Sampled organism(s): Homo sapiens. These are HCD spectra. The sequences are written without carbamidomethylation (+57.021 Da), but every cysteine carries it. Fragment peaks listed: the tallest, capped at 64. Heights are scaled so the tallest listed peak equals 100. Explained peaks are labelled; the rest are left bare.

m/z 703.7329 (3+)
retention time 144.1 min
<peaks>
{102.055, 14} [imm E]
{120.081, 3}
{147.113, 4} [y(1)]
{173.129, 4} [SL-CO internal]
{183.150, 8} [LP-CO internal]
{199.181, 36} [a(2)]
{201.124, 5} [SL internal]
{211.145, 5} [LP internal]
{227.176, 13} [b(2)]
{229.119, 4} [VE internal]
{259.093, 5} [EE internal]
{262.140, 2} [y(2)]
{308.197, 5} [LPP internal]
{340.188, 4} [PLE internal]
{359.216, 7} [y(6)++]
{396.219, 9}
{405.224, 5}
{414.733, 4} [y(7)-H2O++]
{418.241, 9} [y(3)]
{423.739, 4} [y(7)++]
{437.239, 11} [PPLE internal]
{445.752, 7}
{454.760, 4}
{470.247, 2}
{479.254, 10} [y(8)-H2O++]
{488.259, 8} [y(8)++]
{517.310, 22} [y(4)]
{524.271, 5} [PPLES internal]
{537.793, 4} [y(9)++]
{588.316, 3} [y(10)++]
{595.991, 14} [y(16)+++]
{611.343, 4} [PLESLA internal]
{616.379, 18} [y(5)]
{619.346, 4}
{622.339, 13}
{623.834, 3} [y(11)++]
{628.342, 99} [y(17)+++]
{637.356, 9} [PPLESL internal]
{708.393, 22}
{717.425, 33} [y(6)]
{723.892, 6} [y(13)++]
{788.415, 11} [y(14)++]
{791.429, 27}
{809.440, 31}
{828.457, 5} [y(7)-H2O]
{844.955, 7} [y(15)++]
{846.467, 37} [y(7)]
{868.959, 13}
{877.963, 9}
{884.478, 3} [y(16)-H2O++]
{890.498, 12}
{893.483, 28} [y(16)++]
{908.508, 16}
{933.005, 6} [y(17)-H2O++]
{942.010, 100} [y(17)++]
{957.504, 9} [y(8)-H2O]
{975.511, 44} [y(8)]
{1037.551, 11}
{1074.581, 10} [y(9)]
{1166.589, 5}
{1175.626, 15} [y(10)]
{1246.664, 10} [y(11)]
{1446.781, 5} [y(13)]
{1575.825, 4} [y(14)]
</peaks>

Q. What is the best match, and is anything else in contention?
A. LLPPLESLATVEETVVRDK (0.99)